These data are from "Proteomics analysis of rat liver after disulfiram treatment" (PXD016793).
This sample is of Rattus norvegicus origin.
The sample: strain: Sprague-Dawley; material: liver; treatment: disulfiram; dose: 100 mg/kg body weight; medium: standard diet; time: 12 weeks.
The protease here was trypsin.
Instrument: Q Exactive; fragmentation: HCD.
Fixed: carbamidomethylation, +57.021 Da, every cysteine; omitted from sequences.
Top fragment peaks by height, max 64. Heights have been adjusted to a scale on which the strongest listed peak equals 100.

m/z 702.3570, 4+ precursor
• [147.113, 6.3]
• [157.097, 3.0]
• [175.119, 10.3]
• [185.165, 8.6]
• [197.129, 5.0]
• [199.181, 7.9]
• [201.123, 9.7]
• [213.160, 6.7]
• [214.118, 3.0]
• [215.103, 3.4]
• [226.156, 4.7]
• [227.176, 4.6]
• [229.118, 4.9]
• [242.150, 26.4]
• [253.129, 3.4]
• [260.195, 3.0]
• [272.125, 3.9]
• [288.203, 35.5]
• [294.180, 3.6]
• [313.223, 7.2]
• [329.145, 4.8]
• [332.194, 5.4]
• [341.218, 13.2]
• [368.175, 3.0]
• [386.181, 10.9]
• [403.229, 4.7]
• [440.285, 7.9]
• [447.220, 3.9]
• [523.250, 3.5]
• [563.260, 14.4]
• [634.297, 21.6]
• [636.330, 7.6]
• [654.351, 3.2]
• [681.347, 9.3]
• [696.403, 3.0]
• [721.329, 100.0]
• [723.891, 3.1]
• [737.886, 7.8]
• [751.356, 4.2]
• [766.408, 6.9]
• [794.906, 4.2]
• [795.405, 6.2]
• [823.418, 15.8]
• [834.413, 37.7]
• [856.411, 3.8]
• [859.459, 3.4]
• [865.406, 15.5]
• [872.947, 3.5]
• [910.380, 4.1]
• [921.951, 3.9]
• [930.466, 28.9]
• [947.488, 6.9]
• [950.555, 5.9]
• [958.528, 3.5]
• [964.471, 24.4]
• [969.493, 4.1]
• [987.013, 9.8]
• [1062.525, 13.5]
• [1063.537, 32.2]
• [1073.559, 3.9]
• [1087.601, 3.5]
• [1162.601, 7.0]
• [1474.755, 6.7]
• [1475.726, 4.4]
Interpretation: CPKPVIAAIHGGCIGGGVDLISACDIR, probability 99%
PTMs: only the fixed ones; Elemental formula: C119H200N36O36S3; Explained intensity: 68%; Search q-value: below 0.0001; Taxon: Rattus norvegicus; Stretches of unproven order: C1-K3, V5-I9, G11-C13
Ions assigned: {"int(GV)": 157.097, "y1": 175.119, "int(VI-CO)": 185.165, "int(PV)": 197.129, "int(LI-CO)": 199.181, "int(IS)": 201.123, "int(VI)": 213.160, "int(GGV)": 214.118, "int(VD)": 215.103, "int(PK)": 226.156, "int(LI)": 227.176, "int(DL)": 229.118, "int(GVD)": 272.125, "y2": 288.203, "int(GGVD)": 329.145, "b3-H2O": 368.175, "b3": 386.181, "y3": 403.229, "y9-NH3++": 523.250, "y4": 563.260, "y5": 634.297, "b13++": 681.347, "y6": 721.329, "b14++": 737.886, "b16++": 794.906, "b16++ isotope": 795.405, "b17++": 823.418, "y7": 834.413, "b18++": 872.947, "b19-NH3++": 921.951, "b19++": 930.466, "y8": 947.488, "b9": 950.555, "b20++": 987.013, "y9": 1062.525, "b10": 1087.601, "y23++": 1162.601, "b14": 1474.755}